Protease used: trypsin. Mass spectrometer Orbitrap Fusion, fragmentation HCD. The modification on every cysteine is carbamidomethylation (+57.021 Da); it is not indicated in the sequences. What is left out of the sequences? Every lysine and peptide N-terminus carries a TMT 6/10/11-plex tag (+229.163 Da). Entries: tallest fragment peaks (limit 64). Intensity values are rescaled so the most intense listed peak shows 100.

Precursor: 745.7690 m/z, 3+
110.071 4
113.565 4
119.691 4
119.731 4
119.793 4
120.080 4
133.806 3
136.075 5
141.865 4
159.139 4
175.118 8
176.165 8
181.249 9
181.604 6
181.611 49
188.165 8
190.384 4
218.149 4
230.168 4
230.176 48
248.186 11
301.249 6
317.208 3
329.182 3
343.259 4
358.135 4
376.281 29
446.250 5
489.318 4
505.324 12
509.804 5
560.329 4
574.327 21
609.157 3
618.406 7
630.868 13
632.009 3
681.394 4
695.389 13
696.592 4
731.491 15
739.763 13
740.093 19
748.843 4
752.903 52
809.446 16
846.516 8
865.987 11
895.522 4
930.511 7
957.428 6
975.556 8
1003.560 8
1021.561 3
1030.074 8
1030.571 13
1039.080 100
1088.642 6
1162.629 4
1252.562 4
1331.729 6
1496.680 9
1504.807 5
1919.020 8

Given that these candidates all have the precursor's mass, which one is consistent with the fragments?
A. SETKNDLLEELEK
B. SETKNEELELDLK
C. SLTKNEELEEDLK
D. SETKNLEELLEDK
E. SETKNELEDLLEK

It's E: SETKNELEDLLEK. A count of matched b and y ions gives 11 for A, 11 for B, 5 for C, 11 for D and 20 for E.

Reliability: almost certain, 99%
Ion assignments:
317.208 → b1
376.281 → y1
446.250 → b2
505.324 → y2
509.804 → b5++
574.327 → b6++
618.406 → y3
630.868 → b7++
695.389 → b8++
731.491 → y4
739.763 → prec-H2O+++
740.093 → prec-NH3+++
752.903 → b9++
809.446 → b10++
846.516 → y5
865.987 → b11++
895.522 → y11++
930.511 → b12++
975.556 → y6
1088.642 → y7
1331.729 → y9
1504.807 → b9